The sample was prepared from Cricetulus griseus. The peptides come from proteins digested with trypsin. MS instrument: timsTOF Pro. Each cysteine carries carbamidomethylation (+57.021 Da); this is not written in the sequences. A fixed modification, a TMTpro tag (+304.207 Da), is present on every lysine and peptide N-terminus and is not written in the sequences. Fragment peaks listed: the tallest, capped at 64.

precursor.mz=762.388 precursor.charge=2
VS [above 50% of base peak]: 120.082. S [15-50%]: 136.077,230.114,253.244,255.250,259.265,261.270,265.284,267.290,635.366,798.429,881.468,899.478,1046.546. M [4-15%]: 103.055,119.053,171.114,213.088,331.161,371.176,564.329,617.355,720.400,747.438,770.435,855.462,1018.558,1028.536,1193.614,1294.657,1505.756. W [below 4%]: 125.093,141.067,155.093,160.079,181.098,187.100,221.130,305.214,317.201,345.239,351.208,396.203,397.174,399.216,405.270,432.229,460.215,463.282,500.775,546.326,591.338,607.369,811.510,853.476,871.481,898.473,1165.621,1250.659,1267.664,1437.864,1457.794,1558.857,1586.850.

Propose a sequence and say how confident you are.
TGTAYTFFTPN
ID confidence: 99%

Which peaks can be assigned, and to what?
* 120.082 = imm(F)
* 136.077 = imm(Y)
* 213.088 = y2-NH3
* 230.114 = y2
* 305.214 = intact tag
* 331.161 = y3
* 460.215 = y4-H2O
* 463.282 = b2
* 564.329 = b3
* 607.369 = a4
* 617.355 = b4-H2O
* 635.366 = b4
* 770.435 = a5
* 798.429 = b5
* 871.481 = a6
* 881.468 = b6-H2O
* 899.478 = b6
* 1028.536 = b7-H2O
* 1046.546 = b7
* 1165.621 = a8
* 1193.614 = b8
* 1294.657 = b9

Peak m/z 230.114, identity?
That peak, m/z 230.114, is y2: the last 2 residues (PN), charge 1+.

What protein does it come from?
Probable ATP-dependent RNA helicase DDX5 (Ddx5, G3HCT4), residues 438 to 448.